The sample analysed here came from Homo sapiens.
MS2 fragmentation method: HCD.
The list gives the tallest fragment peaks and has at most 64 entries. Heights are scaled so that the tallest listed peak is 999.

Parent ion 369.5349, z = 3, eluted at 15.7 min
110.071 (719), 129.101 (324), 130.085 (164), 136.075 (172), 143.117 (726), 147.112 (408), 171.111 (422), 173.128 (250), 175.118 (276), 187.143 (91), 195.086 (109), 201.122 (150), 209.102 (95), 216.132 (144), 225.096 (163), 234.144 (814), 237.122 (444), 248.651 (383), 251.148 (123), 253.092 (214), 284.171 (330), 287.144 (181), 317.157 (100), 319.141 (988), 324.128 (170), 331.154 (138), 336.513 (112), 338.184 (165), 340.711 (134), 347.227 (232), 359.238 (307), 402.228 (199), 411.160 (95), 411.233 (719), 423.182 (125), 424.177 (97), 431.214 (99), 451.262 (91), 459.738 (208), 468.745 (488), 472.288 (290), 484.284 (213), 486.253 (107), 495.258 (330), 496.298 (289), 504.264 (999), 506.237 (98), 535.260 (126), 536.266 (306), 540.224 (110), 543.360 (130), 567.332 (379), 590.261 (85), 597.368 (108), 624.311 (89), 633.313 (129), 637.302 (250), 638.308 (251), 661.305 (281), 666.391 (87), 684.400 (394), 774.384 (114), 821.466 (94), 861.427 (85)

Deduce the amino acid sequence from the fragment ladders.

From precursor m/z 369.5349 and charge 3+, the neutral mass comes to 1105.583 Da.

y-ion series, C-terminus onward, starting at 19.018 (water plus a proton):
y1 147.112: +128.094 = K
y2 234.144: +87.032 = S
y3 347.227: +113.083 = L/I
y4 484.284: +137.057 = H
y5 597.368: +113.084 = L/I
y6 684.400: +87.032 = S
y7 821.466: +137.066 = H
Remainder from the last y ion to MH+: 285.12 = a gap that fits E + R (order open)

Reading, N- to C-terminus: [285.12 Da]HSLHLSK (unresolved stretches are given as masses). I and L are not distinguished.

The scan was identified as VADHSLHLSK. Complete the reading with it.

Gap 285.12 -> VAD (285.132)
Total: 1105.588 Da calculated, 1105.583 Da from the precursor.

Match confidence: near certain
Assigned peaks: 110.071 = imm H | 129.101 = y1-H2O | 130.085 = y1-NH3 | 143.117 = a2 | 147.112 = y1 | 171.111 = b2 | 173.128 = internal SL-CO | 201.122 = internal SL | 216.132 = y2-H2O | 225.096 = internal HS | 234.144 = y2 | 251.148 = internal LH | 253.092 = internal DH | 324.128 = internal ADH | 336.513 = y9+++ | 347.227 = y3 | 402.228 = y7-H2O++ | 411.160 = internal ADHS | 411.233 = y7++ | 451.262 = internal SLHL | 459.738 = y8-H2O++ | 468.745 = y8++ | 484.284 = y4 | 495.258 = y9-H2O++ | 504.264 = y9++ | 597.368 = y5 | 666.391 = y6-H2O | 684.400 = y6 | 821.466 = y7